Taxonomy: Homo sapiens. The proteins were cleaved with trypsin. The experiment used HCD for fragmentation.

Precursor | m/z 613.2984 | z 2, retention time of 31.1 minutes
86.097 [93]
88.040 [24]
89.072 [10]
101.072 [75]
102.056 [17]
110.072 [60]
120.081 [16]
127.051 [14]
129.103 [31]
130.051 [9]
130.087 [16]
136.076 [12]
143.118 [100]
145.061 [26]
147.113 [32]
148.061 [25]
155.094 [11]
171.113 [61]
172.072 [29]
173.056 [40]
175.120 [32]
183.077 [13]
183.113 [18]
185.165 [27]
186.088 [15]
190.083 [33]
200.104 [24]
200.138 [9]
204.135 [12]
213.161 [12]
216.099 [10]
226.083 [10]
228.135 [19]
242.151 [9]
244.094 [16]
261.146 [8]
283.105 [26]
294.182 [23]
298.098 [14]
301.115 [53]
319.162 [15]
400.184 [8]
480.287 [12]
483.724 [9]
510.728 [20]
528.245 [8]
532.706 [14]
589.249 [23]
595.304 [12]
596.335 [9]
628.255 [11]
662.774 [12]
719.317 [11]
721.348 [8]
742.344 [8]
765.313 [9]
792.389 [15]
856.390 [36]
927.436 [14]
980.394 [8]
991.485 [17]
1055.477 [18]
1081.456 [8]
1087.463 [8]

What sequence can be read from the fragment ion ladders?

The 2+ precursor at m/z 613.2984 corresponds to a neutral mass of 1224.582 Da.

In the y series, reading runs from the C-terminus and begins at water plus a proton (19.018):
y1 147.113: +128.095 = K
y2 294.182: +147.069 = F
y4 480.287: +186.105 = possibly S + V
y5 595.304: +115.017 = D
y6 742.344: +147.040 = M(+15.99)
y7 856.390: +114.046 = N
y9 1055.477: +199.087 = possibly A + Q
Spacing between the final y ion and MH+: 170.11 = possibly A + V, or G + L/I

Take a proton (1.007) as the start and read the b series from the N-terminus:
b2 171.113: +170.106 = possibly A + V, or G + L/I
b3 242.151: +71.038 = A

Across the two ladders, b 242.151 to the complement of y 856.390: 128.06 = Q

These steps get as far as {170.106}AQNM(ox)D{186.105}FK, leaving the gaps open.

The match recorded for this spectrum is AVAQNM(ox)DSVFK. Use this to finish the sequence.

- AV: calculated 170.106, observed 170.106
- SV: calculated 186.100, observed 186.105
The peptide's calculated mass is 1224.581 Da.

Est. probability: 99%
Peak annotations:
| m/z | ion |
|---|---|
| 88.040 | imm D |
| 101.072 | imm Q |
| 120.081 | imm F |
| 129.103 | y1-H2O |
| 130.087 | y1-NH3 |
| 143.118 | a2 |
| 147.113 | y1 |
| 171.113 | b2 |
| 242.151 | b3 |
| 294.182 | y2 |
| 480.287 | y4 |
| 483.724 | y8-H2O 2+ |
| 528.245 | y9 2+ |
| 595.304 | y5 |
| 742.344 | y6 |
| 792.389 | y7-CH4SO |
| 856.390 | y7 |
| 991.485 | y9-CH4SO |
| 1055.477 | y9 |
Another precursor seems to contribute: DGQVINETSQHHDDLE/3 at m/z 612.94, with y1 148.061, b2 173.056, y2 261.146, b3 301.115, b4 400.184, y5 628.255, y6 765.313, y9 1081.456